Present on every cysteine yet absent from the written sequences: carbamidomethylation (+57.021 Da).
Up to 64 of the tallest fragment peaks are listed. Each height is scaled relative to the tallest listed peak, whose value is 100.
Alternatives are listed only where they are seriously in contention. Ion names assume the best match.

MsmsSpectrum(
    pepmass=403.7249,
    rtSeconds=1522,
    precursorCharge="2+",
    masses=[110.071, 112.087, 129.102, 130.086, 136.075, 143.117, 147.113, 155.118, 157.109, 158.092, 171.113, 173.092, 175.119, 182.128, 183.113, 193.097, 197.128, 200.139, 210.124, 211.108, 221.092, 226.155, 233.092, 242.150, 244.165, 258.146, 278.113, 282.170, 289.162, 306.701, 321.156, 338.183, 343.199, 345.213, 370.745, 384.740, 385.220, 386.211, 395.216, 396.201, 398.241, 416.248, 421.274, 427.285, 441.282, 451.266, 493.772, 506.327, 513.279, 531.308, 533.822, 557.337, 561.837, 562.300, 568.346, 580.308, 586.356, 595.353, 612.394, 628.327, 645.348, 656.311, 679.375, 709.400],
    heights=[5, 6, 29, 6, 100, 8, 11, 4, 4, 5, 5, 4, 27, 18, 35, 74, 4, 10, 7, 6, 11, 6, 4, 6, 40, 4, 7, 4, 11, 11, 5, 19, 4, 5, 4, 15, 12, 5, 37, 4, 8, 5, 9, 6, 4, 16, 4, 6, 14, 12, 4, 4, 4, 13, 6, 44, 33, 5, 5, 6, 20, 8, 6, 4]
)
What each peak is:
147.113,y1
244.165,y2
345.213,y3
416.248,y4
586.356,y6
221.092,b2
278.113,b3
129.102,y1-H2O
130.086,y1-NH3
226.155,y2-H2O
398.241,y4-H2O
568.346,y6-H2O
193.097,a2
143.117,internal GI-CO
171.113,internal GI
173.092,internal AT
242.150,internal GIA
343.199,internal GIAT
136.075,immonium Y
Top hit: GYGIATPK
Match probability: 0.99
Mods: none
Intensity explained: 45%
Backbone bonds with an ion: 6 of 7
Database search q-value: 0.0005
Order not shown by the fragments: G1-Y2

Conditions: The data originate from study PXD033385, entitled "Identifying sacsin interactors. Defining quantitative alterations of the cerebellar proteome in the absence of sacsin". Species in the dataset: Homo sapiens and Mus musculus. Proteolytic enzyme: trypsin. The spectra were recorded with HCD fragmentation.